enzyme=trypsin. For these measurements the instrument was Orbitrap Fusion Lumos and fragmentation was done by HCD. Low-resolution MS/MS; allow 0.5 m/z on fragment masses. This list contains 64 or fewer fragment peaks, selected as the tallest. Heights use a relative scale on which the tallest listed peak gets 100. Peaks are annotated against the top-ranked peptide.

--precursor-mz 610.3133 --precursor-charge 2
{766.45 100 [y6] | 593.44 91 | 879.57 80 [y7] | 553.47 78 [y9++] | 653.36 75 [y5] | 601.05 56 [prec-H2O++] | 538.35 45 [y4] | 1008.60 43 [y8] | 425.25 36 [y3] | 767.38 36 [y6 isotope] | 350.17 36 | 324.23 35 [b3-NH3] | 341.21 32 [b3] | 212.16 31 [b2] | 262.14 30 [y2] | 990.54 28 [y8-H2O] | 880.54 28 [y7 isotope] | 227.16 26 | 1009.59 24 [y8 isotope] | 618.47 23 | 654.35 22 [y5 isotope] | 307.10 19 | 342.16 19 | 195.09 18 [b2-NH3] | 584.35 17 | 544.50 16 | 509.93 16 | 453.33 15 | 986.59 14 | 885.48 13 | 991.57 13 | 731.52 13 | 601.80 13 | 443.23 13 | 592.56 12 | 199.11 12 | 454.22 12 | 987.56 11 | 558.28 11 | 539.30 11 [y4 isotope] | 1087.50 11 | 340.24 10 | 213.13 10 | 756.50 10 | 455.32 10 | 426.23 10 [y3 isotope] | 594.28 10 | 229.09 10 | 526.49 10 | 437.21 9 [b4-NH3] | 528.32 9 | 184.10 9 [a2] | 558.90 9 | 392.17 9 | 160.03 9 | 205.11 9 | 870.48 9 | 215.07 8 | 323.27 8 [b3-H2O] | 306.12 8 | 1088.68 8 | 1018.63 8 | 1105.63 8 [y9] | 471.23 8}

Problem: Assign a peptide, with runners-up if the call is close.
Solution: NPEILDLYDK (99%)

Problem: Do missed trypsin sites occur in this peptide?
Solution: None.

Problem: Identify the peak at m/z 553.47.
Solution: The peak at m/z 553.47 comes from y9++, that is, the last 9 residues (PEILDLYDK), charge 2+.